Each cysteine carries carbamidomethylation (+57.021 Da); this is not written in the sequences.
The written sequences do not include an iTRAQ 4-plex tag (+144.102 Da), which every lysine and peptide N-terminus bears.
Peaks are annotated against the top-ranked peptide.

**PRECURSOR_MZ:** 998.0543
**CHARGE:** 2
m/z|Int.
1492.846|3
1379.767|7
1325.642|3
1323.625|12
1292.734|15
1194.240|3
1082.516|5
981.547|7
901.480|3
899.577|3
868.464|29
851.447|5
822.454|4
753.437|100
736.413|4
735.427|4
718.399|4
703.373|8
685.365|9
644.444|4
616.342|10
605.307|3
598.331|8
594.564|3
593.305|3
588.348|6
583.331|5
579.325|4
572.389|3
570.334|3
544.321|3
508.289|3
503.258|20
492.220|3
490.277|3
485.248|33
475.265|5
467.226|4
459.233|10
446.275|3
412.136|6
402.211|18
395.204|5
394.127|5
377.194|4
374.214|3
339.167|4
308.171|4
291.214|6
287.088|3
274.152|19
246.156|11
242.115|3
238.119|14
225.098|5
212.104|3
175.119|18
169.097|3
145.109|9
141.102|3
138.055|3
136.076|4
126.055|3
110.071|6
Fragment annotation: Imm-H = 110.07 | whole tag = 145.11 | y1 = 175.12 | internal HS = 225.10 | y2 = 246.16 | b1 = 274.15 | internal GLH = 308.17 | a2 = 374.21 | internal GLHS = 395.20 | b2 = 402.21 | y4 = 446.28 | a3 = 475.27 | b3-H2O = 485.25 | b3 = 503.26 | y5 = 583.33 | a4 = 588.35 | b4-H2O = 598.33 | b4 = 616.34 | b5-H2O = 685.37 | b5 = 703.37 | y7-H2O = 735.43 | y7-NH3 = 736.41 | y7 = 753.44 | y8 = 868.46 | b7 = 901.48 | y9 = 981.55 | y12 = 1292.73 | y13 = 1379.77 | y14 = 1492.85
Putative peptide: EQTLSPTIIN[+0.9840]GLHSIAR (99%)
Chemical formula: C84[13C]3H147N24[15N]O28; Calculated mass: 1994.0918 Da; Bonds covered: 13 of 16; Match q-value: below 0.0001; Protein's organism: Mus musculus; Neutral mass: 1994.094 Da; Stretches of unproven order: P6-T7, G11-L12, S14-I15

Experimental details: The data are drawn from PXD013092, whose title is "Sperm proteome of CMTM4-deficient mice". The sample analysed here came from Mus musculus. Protease used: trypsin. What were the spectra measured on? Q Exactive.